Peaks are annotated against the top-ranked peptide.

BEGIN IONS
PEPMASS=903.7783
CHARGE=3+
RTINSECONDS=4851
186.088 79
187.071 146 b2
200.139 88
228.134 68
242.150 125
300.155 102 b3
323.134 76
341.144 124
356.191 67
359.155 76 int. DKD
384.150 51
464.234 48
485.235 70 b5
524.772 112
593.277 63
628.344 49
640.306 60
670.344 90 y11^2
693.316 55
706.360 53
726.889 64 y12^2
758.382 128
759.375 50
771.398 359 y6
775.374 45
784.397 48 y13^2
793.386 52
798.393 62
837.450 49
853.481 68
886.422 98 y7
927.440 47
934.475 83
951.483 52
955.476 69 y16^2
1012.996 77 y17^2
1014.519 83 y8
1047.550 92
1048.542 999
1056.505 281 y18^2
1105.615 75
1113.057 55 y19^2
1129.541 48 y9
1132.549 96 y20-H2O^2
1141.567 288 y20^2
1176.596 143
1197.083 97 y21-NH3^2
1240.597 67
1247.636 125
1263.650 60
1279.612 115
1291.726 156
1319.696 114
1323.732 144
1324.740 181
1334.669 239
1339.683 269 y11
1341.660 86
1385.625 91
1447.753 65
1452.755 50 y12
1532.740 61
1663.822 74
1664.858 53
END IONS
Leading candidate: DALQGISDNLDDLPLDKDPEEQLR, very high, 99%
Molecular formula: C114H185N31O45
Calculated mass: 2708.3141 Da
Error: -0.4 ppm
Share of listed intensity explained: 34%
Backbone bonds with an ion: 14 of 23
Taxon: Nasonia vitripennis
Measured neutral mass: 2708.313 Da
Order taken from the database: D1-A2, N9-D11, P14-L15, P19-R24

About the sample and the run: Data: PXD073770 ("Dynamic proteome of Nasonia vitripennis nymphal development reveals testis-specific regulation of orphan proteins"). Taxon: Nasonia vitripennis. Proteins were cut into peptides with trypsin. The instrument in this experiment was Q Exactive HF.